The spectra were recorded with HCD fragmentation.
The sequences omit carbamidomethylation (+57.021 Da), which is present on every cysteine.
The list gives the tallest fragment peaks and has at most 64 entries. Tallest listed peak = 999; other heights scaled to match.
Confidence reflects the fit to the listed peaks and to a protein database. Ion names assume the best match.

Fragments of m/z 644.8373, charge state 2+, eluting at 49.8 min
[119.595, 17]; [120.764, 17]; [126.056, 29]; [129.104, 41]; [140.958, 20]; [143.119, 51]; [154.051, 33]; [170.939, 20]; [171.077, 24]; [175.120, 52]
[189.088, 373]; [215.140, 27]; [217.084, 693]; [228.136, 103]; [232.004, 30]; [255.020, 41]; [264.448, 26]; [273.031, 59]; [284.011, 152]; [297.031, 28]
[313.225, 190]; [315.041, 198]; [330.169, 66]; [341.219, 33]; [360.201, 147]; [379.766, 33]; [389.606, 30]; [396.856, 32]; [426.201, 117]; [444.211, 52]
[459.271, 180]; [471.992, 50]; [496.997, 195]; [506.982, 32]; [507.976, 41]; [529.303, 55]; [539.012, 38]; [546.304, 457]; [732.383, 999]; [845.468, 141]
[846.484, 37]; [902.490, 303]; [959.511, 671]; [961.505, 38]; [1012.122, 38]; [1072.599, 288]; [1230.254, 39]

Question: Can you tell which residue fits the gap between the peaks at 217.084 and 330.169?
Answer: gap=113.085; residue=leucine or isoleucine (L/I); residue mass=113.084

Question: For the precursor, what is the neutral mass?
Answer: Using (m/z − 1.00728) × 2, the mass is 1287.660 Da.

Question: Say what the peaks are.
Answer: 175.120 (y1 +R); 360.201 (y3 +GQ); 459.271 (y4 +V); 546.304 (y5 +S); 732.383 (y6 +W); 845.468 (y7 +I); 902.490 (y8 +G); 959.511 (y9 +G); 1072.599 (y10 +L); 217.084 (b2 +SE); 330.169 (b3 +L); 444.211 (b5 +GG); 426.201 (b5-H2O); 189.088 (a2); 228.136 (LGG internal); 341.219 (LGGI internal)

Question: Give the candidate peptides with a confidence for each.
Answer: SELGGIWSVGQR [99%]

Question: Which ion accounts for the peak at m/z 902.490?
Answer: m/z 902.490, ion y8, the last 8 residues (GIWSVGQR), charge 1+.

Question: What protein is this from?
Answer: COP9 signalosome complex subunit 8 (COPS8, Q99627), residues 69 to 80.

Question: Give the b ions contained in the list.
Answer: b2, b3 and b5.

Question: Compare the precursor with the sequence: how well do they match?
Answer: theoretical_mz=644.8359; error=+2.2 ppm.